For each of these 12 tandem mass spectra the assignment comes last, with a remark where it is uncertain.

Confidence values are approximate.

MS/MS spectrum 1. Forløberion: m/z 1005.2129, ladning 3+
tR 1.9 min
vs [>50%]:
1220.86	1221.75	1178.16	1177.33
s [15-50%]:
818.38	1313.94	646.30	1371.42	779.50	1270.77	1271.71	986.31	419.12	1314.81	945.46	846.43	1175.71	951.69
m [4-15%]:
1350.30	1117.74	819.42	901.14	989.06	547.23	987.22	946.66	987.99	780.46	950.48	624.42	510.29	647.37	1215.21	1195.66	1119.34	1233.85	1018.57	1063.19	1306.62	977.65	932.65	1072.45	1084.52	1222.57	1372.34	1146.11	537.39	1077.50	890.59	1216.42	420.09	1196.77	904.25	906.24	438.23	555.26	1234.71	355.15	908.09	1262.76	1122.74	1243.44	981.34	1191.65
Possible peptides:
#1 TLVPVLGVPVQSAALSGVDSLYSIVQM[Oxidation]PR isolated at M+1	85%
#2 something else	15%
Calculated monoisotopic mass: 3011.6365 Da; Intensity explained: 22%; Cleavages seen: 10 of 28
Peak annotations: 419.12 y3, 547.23 y4, 646.30 y5, 846.43 y7, 1122.74 y9, 1117.74 y21(2+), 1195.66 y23(2+), 1350.30 y26(2+), 510.29 b5, 779.50 b8, 1233.85 b25(2+), 1371.42 b27(2+), 1191.65 y10-18, 1306.62 y11-18, 647.37 y5+i, 780.46 b8+i

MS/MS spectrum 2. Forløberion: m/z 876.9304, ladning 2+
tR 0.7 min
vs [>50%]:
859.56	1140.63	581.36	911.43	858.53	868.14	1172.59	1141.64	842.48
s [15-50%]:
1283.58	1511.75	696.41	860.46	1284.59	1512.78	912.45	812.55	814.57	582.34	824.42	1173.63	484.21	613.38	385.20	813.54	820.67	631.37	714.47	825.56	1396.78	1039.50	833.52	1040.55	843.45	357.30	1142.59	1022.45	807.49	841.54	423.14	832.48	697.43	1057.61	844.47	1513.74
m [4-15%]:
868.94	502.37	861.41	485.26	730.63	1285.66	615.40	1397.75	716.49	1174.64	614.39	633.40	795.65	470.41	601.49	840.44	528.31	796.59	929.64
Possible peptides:
#1 LKDLE[Methyl]TQSQDGTFEK	90%
Calculated monoisotopic mass: 1751.8578 Da; Intensity explained: 60%; Cleavages seen: 12 of 14
Peak annotations: 423.14 y3, 581.36 y5, 824.42 y7, 911.43 y8, 1039.50 y9, 1140.63 y10, 1283.58 y11, 1396.78 y12, 1511.75 y13, 820.67 y14(2+), 357.30 b3, 470.41 b4, 613.38 b5, 714.47 b6, 842.48 b7, 929.64 b8, 1057.61 b9, 1172.59 b10, 615.40 b11(2+), 1022.45 y9-17, 696.41 y6 or b6-18, 868.14 precursor-18(2+), 582.34 y5+i, 614.39 b5+i, 843.45 b7+i, 912.45 y8+i, 1141.64 y10+i, 1173.63 b10+i, 1284.59 y11+i, 1397.75 y12+i, 1512.78 y13+i

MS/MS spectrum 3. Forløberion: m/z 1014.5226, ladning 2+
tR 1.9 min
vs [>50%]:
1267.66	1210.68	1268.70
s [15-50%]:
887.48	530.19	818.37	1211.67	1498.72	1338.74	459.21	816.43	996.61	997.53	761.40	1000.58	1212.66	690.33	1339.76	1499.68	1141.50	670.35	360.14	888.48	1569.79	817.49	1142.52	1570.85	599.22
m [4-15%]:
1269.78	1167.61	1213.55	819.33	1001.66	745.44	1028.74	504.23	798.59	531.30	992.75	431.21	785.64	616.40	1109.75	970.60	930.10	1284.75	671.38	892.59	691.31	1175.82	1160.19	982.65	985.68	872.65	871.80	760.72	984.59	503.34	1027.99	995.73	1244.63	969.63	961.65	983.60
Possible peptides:
#1 [Delta:H(2)C(2)]-FADVAC[Carbamidomethyl]AGPLLAAELDALGK	90%
Calculated monoisotopic mass: 2027.0398 Da; Intensity explained: 71%; Cleavages seen: 13 of 19
Peak annotations: 503.34 y5, 616.40 y6, 745.44 y7, 816.43 y8, 887.48 y9, 1000.58 y10, 1210.68 y12, 1267.66 y13, 1338.74 y14, 1498.72 y15, 1569.79 y16, 785.64 y16(2+), 892.59 y18(2+), 360.14 b3, 459.21 b4, 530.19 b5, 690.33 b6, 761.40 b7, 818.37 b8, 1141.50 b11, 431.21 a4, 531.30 b5+i, 691.31 b6+i, 817.49 y8+i, 819.33 b8+i, 888.48 y9+i, 1001.66 y10+i, 1142.52 b11+i, 1211.67 y12+i, 1268.70 y13+i, 1339.76 y14+i, 1499.68 y15+i, 1570.85 y16+i

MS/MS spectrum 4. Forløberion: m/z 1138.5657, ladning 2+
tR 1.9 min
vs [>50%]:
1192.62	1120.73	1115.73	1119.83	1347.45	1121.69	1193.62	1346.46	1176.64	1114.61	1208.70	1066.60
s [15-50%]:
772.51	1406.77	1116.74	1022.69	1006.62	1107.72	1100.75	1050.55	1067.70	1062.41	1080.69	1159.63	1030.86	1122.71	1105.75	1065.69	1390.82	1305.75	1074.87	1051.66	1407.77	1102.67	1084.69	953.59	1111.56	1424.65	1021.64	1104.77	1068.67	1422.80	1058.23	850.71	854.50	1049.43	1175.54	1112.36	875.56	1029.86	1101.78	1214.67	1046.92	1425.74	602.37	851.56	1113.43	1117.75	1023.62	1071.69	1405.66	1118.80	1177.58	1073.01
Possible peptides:
#1 NTPVSELITLGESM[Dioxidation]GLENLAR	40%
#2 something else	60%
Peak annotations: 602.37 y5, 772.51 y7, 1022.69 y9, 1208.70 y11, 1422.80 y13, 854.50 b8, 1107.72 b11-18, 1023.62 y9+i

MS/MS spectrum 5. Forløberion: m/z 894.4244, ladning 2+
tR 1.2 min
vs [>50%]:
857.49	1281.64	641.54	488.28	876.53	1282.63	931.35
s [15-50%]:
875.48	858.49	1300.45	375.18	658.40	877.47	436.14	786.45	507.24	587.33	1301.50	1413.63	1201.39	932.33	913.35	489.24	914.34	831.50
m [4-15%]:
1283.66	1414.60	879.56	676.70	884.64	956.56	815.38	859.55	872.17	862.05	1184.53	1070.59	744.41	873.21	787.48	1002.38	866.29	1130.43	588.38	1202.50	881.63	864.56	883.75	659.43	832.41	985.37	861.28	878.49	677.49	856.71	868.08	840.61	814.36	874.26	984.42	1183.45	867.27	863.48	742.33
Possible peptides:
#1 [Acetyl]-YDDAPNNVAQAVIEAR	80%
#2 something else	20%
Peak annotations: 375.18 y3, 488.28 y4, 587.33 y5, 658.40 y6, 786.45 y7, 857.49 y8, 956.56 y9, 1070.59 y10, 1184.53 y11, 1281.64 y12, 641.54 y12(2+), 436.14 b3, 507.24 b4, 931.35 b8, 1002.38 b9, 1130.43 b10, 1201.39 b11, 1300.45 b12, 1413.63 b13, 814.36 b7-18, 815.38 b7-17, 913.35 b8-18, 984.42 b9-18, 985.37 b9-17, 1183.45 b11-18, 588.38 y5+i, 659.43 y6+i, 787.48 y7+i, 858.49 y8+i, 932.33 b8+i, 1202.50 b11+i, 1282.63 y12+i, 1301.50 b12+i, 1414.60 b13+i

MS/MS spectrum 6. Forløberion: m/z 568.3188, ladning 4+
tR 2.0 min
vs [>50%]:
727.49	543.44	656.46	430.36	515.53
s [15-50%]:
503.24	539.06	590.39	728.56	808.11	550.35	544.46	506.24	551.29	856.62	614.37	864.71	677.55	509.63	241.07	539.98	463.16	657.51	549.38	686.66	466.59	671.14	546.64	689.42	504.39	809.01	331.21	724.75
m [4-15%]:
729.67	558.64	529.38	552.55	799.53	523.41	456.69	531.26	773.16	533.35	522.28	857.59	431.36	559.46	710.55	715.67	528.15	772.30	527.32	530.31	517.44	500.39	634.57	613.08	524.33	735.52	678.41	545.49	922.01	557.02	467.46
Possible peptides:
#1 [Delta:H(2)C(2)]-VDFDADKLKENLEALLVALK	80%
#2 something else	20%
Peak annotations: 331.21 y3, 430.36 y4, 543.44 y5, 656.46 y6, 727.49 y7, 856.62 y8, 590.39 y16(3+), 241.07 b2, 503.24 b4, 515.53 b13(3+), 808.11 b14(2+), 539.06 b14(3+), 864.71 b15(2+), 710.55 y7-17, 671.14 y12(2+) or b18(3+), 431.36 y4+i, 504.39 b4+i, 544.46 y5+i, 657.51 y6+i, 728.56 y7+i, 857.59 y8+i

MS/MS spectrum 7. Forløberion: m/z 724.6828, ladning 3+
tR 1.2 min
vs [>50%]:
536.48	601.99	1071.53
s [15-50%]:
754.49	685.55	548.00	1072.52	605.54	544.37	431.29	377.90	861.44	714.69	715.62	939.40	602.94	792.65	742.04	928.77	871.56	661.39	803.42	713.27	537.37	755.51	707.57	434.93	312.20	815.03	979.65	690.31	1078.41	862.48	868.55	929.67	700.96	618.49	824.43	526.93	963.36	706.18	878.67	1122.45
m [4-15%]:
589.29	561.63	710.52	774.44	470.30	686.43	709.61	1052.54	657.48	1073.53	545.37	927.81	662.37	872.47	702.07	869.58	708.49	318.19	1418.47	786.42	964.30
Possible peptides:
#1 DVTTGDTLC[Carbamidomethyl]DPENPIILE[Methyl]R	90%
Calculated monoisotopic mass: 2171.0416 Da; Intensity explained: 43%; Cleavages seen: 12 of 18
Peak annotations: 318.19 y2, 431.29 y3, 544.37 y4, 657.48 y5, 754.49 y6, 377.90 y6(2+), 868.55 y7, 434.93 y7(2+), 548.00 y9(2+), 605.54 y10(2+), 685.55 y11(2+), 742.04 y12(2+), 792.65 y13(2+), 878.67 y15(2+), 589.29 b6, 690.31 b7, 803.42 b8, 963.36 b9, 1078.41 b10, 1418.47 b13, 815.03 b15(2+), 871.56 b16(2+), 700.96 b13-18(2+), 979.65 y17(2+) or y8-18, 545.37 y4+i, 755.51 y6+i, 869.58 y7+i, 964.30 b9+i

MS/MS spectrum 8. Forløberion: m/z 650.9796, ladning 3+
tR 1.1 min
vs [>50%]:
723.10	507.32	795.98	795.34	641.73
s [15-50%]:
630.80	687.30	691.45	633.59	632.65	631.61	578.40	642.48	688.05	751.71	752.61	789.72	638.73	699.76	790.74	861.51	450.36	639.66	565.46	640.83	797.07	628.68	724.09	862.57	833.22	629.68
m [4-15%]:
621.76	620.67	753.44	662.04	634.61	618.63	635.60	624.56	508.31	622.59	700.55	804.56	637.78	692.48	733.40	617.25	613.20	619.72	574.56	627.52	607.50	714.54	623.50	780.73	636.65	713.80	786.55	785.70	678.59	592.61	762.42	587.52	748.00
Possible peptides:
#1 [Acetyl]-VFMQPASEGTGIIAGGAM[Oxidation]R	25%
#2 something else	75%
Peak annotations: 450.36 y4, 507.32 y5, 578.40 y6, 691.45 y7, 804.56 y8, 861.51 y9, 618.63 y13(2+), 630.80 b12(2+), 687.30 b13(2+), 723.10 b14(2+), 508.31 y5+i, 692.48 y7+i, 862.57 y9+i

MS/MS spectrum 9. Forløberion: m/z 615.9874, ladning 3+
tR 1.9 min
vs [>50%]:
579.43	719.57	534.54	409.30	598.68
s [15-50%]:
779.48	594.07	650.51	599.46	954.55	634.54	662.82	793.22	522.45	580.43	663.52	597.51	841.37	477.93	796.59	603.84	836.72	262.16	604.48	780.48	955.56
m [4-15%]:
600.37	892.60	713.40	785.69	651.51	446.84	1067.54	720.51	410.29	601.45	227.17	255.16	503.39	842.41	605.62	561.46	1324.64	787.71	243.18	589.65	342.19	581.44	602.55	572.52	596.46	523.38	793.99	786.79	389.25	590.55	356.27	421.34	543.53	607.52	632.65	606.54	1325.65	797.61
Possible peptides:
#1 [Delta:H(2)C(2)]-DLSEELQILEAGLFSR	75%
#2 something else	25%
Peak annotations: 262.16 y2, 409.30 y3, 522.45 y4, 579.43 y5, 650.51 y6, 779.48 y7, 892.60 y8, 446.84 y8(2+), 503.39 y9(2+), 796.59 y14(2+), 255.16 b2, 342.19 b3, 713.40 b6, 841.37 b7, 954.55 b8, 477.93 b8(2+), 1067.54 b9, 534.54 b9(2+), 598.68 b10(2+), 634.54 b11(2+), 1324.64 b12, 662.82 b12(2+), 719.57 b13(2+), 793.22 b14(2+), 836.72 b15(2+), 561.46 y5-18, 227.17 a2, 410.29 y3+i, 523.38 y4+i, 580.43 y5+i, 651.51 y6+i, 780.48 y7+i, 842.41 b7+i, 955.56 b8+i, 1325.65 b12+i

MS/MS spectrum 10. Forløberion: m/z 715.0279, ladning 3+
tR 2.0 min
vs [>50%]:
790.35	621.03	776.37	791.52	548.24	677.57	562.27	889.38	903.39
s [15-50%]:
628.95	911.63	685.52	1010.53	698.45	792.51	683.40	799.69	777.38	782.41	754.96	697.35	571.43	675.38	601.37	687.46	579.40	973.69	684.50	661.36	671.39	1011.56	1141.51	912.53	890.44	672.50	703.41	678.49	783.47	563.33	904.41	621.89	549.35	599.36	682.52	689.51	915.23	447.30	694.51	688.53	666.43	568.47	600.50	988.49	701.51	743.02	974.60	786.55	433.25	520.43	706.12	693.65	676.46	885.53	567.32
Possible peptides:
#1 VVNVGDVVEVMVLDIDE[Methyl]ER	35%
#2 VVNVGDVVEVMVLDIDEE[Methyl]R	35%
#3 VVNVGDVVEVMVLDID[Methyl]EER	10%
#4 something else	20%
Positional isomers that this scan does not fully resolve.
Peak annotations under the best match: 447.30 y3, 562.27 y4, 675.38 y5, 790.35 y6, 903.39 y7, 683.40 b7, 782.41 b8, 1010.53 b10, 1141.51 b11, 571.43 b11(2+), 621.03 b12(2+), 677.57 b13(2+), 567.32 y9(2+) or b6-17, 911.63 b17-18(2+) or b9, 563.33 y4+i, 676.46 y5+i, 783.47 b8+i, 904.41 y7+i, 1011.56 b10+i

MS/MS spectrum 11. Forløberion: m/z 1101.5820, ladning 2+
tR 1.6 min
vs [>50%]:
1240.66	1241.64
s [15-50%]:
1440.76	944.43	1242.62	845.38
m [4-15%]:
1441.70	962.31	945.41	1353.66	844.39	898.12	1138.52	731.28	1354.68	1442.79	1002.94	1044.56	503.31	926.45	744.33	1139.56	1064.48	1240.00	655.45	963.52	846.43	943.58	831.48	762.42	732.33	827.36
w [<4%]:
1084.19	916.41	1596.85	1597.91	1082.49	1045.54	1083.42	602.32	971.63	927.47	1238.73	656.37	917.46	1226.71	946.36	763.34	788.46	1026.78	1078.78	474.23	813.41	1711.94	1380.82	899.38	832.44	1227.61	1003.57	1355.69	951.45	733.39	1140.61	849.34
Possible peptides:
#1 IFTEDGVSIPVTVIEVE[Methyl]ANR	80%
#2 something else	20%
Peak annotations: 503.31 y4, 602.32 y5, 731.28 y6, 844.39 y7, 943.58 y8, 1044.56 y9, 1240.66 y11, 1353.66 y12, 1440.76 y13, 1596.85 y15, 1711.94 y16, 971.63 y18(2+), 762.42 b7, 849.34 b8, 962.31 b9, 827.36 y7-17, 926.45 y8-17, 744.33 b7-18, 831.48 b8-18, 944.43 b9-18, 732.33 y6+i, 763.34 b7+i, 832.44 b8-18+i, 927.47 y8-17+i, 945.41 b9-18+i, 1045.54 y9+i, 1241.64 y11+i, 1354.68 y12+i, 1441.70 y13+i, 1597.91 y15+i

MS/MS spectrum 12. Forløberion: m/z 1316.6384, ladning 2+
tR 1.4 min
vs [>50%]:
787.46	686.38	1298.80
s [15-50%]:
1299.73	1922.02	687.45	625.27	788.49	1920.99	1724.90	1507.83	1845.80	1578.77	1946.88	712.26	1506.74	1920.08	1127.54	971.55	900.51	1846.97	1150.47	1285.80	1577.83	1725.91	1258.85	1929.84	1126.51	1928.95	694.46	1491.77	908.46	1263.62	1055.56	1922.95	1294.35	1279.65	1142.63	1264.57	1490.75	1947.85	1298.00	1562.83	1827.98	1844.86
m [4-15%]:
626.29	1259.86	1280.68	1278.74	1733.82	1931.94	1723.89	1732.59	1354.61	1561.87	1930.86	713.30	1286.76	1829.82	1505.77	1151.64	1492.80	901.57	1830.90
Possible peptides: none found

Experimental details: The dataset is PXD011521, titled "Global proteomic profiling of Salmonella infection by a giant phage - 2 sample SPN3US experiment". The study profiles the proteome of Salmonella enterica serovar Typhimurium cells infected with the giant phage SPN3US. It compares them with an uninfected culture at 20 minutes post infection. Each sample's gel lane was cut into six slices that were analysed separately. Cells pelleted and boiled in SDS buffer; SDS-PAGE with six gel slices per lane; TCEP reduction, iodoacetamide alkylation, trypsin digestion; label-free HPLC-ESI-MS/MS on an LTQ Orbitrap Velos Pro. Protein cleavage by trypsin. Acquired on LTQ Orbitrap Velos. Fragments were measured at unit resolution, so match them within 0.5 m/z.